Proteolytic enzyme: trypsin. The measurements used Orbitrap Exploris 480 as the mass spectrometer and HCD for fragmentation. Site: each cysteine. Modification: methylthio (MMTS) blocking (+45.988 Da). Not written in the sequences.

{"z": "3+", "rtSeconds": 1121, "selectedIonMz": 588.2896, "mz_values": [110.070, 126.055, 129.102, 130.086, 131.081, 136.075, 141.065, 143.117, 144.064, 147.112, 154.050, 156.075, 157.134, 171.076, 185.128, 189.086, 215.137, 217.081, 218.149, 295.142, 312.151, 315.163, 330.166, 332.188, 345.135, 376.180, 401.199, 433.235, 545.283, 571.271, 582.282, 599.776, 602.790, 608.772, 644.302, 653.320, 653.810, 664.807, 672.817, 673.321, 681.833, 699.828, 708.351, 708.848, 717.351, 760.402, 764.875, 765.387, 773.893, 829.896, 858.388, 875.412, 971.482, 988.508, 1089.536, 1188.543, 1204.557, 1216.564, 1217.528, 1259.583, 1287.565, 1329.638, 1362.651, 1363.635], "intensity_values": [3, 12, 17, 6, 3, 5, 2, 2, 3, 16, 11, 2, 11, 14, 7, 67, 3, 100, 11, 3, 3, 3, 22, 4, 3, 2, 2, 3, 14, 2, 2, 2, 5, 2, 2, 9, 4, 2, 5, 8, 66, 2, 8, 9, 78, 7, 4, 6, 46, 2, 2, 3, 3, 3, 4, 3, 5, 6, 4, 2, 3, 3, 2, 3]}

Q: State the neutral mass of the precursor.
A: The value is 1761.847 Da, the product of (m/z − 1.00728) and 3.

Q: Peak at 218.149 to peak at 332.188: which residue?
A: The two peaks differ by 114.039; this matches asparagine (N), residue mass 114.043.

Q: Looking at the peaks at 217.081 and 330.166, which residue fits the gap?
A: The difference is 113.085, which corresponds to leucine or isoleucine (L/I), residue mass 113.084.

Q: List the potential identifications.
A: SELAGTDTLDRGNTNAK 0.99

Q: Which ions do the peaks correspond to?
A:
217.081 → b2
717.351 → y14^2+
189.086 → a2
681.833 → y13^2+
773.893 → y15^2+
330.166 → b3
129.102 → y1-H2O
147.112 → y1
545.283 → y10^2+
157.134 → int LA-CO
218.149 → y2
708.848 → y14-NH3^2+
653.320 → y12^2+
673.321 → y13-NH3^2+
708.351 → y14-H2O^2+
185.128 → int LA
760.402 → y7
765.387 → y15-NH3^2+
130.086 → y1-NH3
1216.564 → b12
602.790 → y11^2+
672.817 → y13-H2O^2+
332.188 → y3
764.875 → y15-H2O^2+
215.137 → int TL
433.235 → y4
971.482 → y9-NH3
312.151 → b3-H2O
988.508 → y9
315.163 → y3-NH3
582.282 → p-H2O^3+
571.271 → b11-H2O^2+
401.199 → b4
829.896 → y16-NH3^2+
1362.651 → y13

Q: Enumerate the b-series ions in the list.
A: b2, b3, b4 and b12.